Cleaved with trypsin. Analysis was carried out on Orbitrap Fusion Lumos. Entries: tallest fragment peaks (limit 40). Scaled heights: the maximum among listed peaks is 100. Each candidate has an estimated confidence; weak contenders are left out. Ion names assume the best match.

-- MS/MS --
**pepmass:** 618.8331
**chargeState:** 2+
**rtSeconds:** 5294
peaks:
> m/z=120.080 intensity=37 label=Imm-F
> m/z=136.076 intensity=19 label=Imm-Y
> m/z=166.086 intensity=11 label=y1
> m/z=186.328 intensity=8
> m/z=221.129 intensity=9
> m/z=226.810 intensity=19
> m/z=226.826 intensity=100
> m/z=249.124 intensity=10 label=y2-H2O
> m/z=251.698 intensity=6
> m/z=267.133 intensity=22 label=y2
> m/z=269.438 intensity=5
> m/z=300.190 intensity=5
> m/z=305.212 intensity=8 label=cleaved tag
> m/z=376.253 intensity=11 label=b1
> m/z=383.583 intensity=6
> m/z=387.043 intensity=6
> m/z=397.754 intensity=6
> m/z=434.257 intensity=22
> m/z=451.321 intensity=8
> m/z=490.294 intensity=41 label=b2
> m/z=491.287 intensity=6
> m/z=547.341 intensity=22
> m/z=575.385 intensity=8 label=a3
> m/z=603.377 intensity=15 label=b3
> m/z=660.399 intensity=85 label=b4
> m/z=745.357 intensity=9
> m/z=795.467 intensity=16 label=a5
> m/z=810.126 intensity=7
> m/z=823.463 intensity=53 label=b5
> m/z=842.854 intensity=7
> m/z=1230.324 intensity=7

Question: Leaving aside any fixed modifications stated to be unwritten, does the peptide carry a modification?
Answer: Yes, it bears a TMTpro tag on the N-terminus.

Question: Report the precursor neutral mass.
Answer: By the relation M = (m/z − 1.00728) × 2, M is 1235.652 Da.

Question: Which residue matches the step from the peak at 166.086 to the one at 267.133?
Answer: A difference of 101.047 is observed; it matches threonine (T), residue mass 101.048.

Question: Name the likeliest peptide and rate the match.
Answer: [TMTpro]-ANIGYFTF
Confidence: 99%

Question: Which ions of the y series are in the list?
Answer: y1 and y2.

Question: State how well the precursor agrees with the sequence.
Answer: The expected m/z is 618.8328, making the error +0.4 ppm.

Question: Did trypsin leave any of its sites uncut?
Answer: Zero missed sites.